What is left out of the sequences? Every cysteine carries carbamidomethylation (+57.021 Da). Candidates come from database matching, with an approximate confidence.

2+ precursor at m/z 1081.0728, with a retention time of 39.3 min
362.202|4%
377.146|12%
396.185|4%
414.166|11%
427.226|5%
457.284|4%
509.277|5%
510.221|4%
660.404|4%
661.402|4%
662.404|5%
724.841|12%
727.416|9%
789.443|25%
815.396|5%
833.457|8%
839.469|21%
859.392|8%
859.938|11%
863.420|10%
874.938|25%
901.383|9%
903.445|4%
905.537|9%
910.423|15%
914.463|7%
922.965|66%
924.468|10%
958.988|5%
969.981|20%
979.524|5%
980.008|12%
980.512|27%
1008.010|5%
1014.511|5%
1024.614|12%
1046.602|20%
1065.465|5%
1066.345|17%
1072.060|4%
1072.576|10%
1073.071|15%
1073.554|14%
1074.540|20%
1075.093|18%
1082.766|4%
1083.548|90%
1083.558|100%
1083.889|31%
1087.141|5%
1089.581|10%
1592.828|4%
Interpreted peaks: y6 at 660.404, y7 +E at 789.443, y10 +PAD at 1072.576, b7 at 727.416, b10 +NFT at 1089.581, b17(2+) at 922.965, b18(2+) +I at 979.524, b19(2+) +G at 1008.010, b17-NH3(2+) at 914.463, precursor-H2O(2+) at 1072.060
Suggested sequence: FGRPVVANFTPADEPFVIGK
Estimated confidence: 90%
Mods: none | Calculated mass: 2160.1368 Da | Precursor error: -2.6 ppm | Intensity explained: 19% | Bonds covered: 7 of 19

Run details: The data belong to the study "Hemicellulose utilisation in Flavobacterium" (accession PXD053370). Organism: Flavobacterium sp. F52. The protein sample was treated with trypsin for digestion. These spectra were measured on Orbitrap Fusion.